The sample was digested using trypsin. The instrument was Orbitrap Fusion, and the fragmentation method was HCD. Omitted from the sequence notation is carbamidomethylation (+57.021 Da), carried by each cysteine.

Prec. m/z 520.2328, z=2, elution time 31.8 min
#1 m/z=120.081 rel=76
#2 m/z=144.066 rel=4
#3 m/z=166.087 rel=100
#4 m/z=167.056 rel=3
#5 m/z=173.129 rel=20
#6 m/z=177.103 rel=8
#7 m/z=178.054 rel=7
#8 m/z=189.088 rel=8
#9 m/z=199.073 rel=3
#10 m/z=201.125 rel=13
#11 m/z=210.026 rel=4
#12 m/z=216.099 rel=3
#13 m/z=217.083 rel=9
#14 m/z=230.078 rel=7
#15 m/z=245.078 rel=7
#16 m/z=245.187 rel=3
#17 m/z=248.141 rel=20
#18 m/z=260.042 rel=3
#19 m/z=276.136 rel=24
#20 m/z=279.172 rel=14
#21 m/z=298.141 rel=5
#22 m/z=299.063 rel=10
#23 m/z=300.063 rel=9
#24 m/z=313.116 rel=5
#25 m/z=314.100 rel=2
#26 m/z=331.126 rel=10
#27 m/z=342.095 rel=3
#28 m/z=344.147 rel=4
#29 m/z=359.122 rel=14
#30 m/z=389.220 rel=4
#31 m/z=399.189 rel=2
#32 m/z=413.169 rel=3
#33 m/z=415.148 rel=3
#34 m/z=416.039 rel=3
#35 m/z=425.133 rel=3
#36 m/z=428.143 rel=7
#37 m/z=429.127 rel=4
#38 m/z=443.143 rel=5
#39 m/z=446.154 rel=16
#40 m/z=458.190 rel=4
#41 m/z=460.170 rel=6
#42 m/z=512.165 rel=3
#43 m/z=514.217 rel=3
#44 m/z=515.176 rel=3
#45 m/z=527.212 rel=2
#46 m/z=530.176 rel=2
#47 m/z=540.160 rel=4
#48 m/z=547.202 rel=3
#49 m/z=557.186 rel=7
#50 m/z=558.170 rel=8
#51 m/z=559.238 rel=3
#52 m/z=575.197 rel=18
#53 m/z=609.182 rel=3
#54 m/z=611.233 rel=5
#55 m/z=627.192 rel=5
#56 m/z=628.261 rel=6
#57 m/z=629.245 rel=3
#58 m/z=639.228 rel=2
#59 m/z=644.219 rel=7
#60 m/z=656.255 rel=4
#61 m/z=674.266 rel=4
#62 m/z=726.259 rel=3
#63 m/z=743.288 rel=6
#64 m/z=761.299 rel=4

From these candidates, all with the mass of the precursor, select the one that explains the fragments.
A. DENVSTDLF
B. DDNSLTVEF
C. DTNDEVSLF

Pick C, DTNDEVSLF. In terms of matched b and y ions, the counts are 6 for A, 1 for B and 8 for C.

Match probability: 0.99
Assignments:
y1	166.087
y2	279.172
b2	217.083
b3	331.126
b4	446.154
b5	575.197
b6	674.266
b7	761.299
b2-H2O	199.073
b3-H2O	313.116
b3-NH3	314.100
b4-H2O	428.143
b4-NH3	429.127
b5-H2O	557.186
b5-NH3	558.170
b6-H2O	656.255
b7-H2O	743.288
a2	189.088
a5	547.202
internal SL-CO	173.129
internal SL	201.125
internal TN	216.099
internal ND	230.078
internal DE	245.078
internal DEV	344.147
internal NDE	359.122
internal NDEV	458.190
internal TNDE	460.170
imm(F)	120.081